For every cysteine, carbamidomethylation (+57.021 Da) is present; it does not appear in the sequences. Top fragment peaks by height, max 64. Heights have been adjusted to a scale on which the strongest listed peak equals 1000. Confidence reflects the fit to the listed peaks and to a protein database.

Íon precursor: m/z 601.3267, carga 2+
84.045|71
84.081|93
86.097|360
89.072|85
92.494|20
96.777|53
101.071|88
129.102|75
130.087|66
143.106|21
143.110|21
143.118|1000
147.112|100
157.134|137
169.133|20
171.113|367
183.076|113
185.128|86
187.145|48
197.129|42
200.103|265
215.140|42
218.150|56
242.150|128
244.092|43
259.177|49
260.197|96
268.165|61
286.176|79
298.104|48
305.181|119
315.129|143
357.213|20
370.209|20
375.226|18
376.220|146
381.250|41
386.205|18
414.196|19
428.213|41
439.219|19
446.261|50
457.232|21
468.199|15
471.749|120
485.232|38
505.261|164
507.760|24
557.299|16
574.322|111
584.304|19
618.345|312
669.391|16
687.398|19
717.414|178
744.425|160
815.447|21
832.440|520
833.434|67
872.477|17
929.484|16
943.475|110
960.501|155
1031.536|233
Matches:
1) GIAQDVLEASAK, 0.99
Calculated monoisotopic mass: 1200.6350 Da
Matched intensity: 79%
Bond coverage: 10 of 11
Taxon: Bacillus subtilis
Fragment annotation:
| m/z | ion |
|---|---|
| 84.05 | imm(E-H2O) |
| 84.08 | imm(K-NH3) |
| 86.10 | imm(L/I) |
| 101.07 | imm(Q) |
| 129.10 | y(1)-H2O+ |
| 130.09 | y(1)-NH3+ |
| 143.12 | a(2)+ |
| 147.11 | y(1)+ |
| 157.13 | IA-CO internal |
| 171.11 | b(2)+ |
| 185.13 | IA internal |
| 200.10 | AQ internal |
| 218.15 | y(2)+ |
| 242.15 | b(3)+ |
| 244.09 | QD internal |
| 305.18 | y(3)+ |
| 315.13 | AQD internal |
| 370.21 | b(4)+ |
| 376.22 | y(4)+ |
| 414.20 | AQDV internal |
| 428.21 | IAQD internal |
| 457.23 | DVLE internal |
| 471.75 | y(9)-H2O++ |
| 485.23 | b(5)+ |
| 505.26 | y(5)+ |
| 507.76 | y(10)-NH3++ |
| 584.30 | b(6)+ |
| 618.35 | y(6)+ |
| 717.41 | y(7)+ |
| 832.44 | y(8)+ |
| 943.48 | y(9)-NH3+ |
| 960.50 | y(9)+ |
| 1031.54 | y(10)+ |

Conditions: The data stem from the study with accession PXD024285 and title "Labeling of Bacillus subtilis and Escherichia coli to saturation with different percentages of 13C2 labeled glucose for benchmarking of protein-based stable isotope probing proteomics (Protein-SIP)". Species in the dataset: Escherichia coli and Bacillus subtilis subsp. subtilis 6051-HGW. Sample details: strain: ATCC 6051; material: cells; medium: Bacillus minimal medium with glucose; treatment: glucose-2-13C labeling; dose: 0% 13C2 glucose (natural abundance). Enzyme: trypsin. Recorded with HCD fragmentation (instrument: Q Exactive Plus).